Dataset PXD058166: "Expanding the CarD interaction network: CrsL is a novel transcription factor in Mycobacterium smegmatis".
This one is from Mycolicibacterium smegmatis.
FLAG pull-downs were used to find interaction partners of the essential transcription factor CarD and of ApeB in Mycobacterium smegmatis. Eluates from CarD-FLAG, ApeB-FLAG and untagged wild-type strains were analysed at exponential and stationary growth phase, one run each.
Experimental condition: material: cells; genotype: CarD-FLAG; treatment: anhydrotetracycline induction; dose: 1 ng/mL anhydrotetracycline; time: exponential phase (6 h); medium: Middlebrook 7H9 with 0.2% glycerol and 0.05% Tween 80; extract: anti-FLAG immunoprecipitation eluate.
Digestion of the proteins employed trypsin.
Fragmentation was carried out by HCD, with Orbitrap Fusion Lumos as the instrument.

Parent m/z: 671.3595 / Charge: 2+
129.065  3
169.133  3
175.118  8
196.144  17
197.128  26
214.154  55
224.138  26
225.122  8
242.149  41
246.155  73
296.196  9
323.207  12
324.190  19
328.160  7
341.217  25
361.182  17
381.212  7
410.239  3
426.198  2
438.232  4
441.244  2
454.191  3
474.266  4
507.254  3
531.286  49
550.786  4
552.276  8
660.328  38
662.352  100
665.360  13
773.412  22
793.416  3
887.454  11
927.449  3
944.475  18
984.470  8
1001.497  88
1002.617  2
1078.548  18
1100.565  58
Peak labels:
y1: 175.118
y2: 246.155
y3: 361.182
y4: 474.266
y5: 531.286
y6: 660.328
y7: 773.412
y8: 887.454
y9: 944.475
y10: 1001.497
y11: 1100.565
y11++: 550.786
b2: 242.149
b3: 341.217
y9-NH3: 927.449
y10-NH3: 984.470
b2-H2O: 224.138
b2-NH3: 225.122
b3-H2O: 323.207
b3-NH3: 324.190
b4-NH3: 381.212
b5-NH3: 438.232
b6-NH3: 552.276
b7-NH3: 665.360
b8-H2O: 793.416
b11-H2O: 1078.548
a2: 214.154
precursor-H2O++: 662.352
int VGGN: 328.160
Ranked matches:
- QLVGGNLEGIDAR (0.99)
Modified residues: none
Monoisotopic mass: 1340.7048 Da
Cleavages seen: 11 of 12
Protein: DNA topoisomerase 1 (topA, A0R5D9)
Protein's organism: Mycolicibacterium smegmatis
Observed mass: 1340.704 Da